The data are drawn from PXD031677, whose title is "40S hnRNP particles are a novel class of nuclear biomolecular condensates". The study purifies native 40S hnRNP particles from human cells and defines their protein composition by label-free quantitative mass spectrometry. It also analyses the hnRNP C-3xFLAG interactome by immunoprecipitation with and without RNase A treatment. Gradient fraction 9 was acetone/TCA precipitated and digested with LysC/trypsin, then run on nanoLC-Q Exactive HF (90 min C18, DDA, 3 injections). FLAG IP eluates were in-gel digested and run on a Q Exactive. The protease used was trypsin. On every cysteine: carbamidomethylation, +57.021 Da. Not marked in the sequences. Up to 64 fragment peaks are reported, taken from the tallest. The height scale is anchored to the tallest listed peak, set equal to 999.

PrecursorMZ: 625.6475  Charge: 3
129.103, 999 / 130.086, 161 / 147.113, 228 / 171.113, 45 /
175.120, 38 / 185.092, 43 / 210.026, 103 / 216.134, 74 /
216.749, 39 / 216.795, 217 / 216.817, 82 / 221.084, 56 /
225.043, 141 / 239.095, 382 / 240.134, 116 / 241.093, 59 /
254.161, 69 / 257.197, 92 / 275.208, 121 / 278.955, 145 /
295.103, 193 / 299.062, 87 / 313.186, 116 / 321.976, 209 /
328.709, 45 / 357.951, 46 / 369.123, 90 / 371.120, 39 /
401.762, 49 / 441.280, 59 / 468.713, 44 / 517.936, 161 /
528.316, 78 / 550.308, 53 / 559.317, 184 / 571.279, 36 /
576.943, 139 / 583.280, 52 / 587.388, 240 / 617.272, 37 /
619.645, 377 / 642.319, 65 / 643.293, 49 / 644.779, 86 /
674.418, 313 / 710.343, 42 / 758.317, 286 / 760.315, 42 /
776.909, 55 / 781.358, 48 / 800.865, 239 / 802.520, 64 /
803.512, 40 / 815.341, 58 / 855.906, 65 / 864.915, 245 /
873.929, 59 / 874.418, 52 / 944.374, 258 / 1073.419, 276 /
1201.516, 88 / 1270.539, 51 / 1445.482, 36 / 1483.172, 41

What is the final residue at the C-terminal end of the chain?
K = lysine.

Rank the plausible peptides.
RPMEEDGEEKSPSKKK (confident, 99%)

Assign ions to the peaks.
[(147.11, "y1"), (275.21, "y2"), (587.39, "y5"), (674.42, "y6"), (802.52, "y7"), (401.76, "y7^2+"), (559.32, "y10^2+"), (254.16, "b2"), (643.29, "b5"), (758.32, "b6"), (815.34, "b7"), (944.37, "b8"), (1073.42, "b9"), (1201.52, "b10"), (644.78, "b11^2+"), (800.87, "b14^2+"), (864.92, "b15^2+"), (129.10, "y1-H2O"), (130.09, "y1-NH3"), (257.20, "y2-H2O"), (328.71, "y6-H2O^2+"), (550.31, "y10-H2O^2+"), (1270.54, "b11-H2O"), (855.91, "b15-H2O^2+"), (619.65, "parent-H2O^3+"), (185.09, "int. SP"), (216.13, "int. KS"), (313.19, "int. KSP"), (441.28, "int. PSKK")]